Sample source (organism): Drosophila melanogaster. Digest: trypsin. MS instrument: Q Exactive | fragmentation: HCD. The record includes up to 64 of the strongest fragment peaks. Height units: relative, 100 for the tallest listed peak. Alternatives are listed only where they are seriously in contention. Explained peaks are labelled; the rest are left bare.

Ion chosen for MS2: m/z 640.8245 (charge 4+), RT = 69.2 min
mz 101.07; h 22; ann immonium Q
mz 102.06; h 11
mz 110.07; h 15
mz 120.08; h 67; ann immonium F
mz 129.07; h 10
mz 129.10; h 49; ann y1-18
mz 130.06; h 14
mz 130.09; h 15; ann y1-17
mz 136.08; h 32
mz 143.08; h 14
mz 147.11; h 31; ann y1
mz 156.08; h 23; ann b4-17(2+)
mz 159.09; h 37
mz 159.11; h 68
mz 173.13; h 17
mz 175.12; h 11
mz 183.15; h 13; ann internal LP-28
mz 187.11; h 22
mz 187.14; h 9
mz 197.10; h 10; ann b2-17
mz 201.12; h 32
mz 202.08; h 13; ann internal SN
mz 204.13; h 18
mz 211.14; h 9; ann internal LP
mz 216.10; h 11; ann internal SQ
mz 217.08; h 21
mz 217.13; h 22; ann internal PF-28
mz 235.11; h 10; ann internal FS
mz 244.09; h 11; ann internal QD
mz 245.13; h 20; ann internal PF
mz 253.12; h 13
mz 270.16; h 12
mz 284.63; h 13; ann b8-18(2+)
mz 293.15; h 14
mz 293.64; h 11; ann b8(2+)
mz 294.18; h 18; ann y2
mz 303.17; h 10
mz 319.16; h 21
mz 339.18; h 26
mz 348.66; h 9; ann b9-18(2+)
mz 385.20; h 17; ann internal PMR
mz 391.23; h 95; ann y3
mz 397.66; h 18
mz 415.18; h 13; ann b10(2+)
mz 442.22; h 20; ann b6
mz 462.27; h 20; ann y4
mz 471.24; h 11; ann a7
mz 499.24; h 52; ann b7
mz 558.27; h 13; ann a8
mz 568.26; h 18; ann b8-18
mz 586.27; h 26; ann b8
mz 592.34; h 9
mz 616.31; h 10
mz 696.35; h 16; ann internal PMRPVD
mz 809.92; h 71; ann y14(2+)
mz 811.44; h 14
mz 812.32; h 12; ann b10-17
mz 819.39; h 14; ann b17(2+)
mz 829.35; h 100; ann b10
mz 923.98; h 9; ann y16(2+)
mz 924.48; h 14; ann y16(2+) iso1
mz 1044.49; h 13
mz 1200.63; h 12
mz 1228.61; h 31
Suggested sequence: RGGGGGGSQDLPMRPVDFSNLAPFK
Confidence: almost certain, 99%
PTMs: none
Molecular formula: C111H174N34O34S
Precursor mass error: +1.4 ppm
Share of listed intensity explained: 63%
Backbone bonds with an ion: 11 of 24
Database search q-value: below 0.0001
Source protein: ATP-dependent RNA helicase p62 (Rm62, P19109)
Taxon: Drosophila melanogaster
Residues the ladder does not order: R1-G6, P12-D17, F18-L21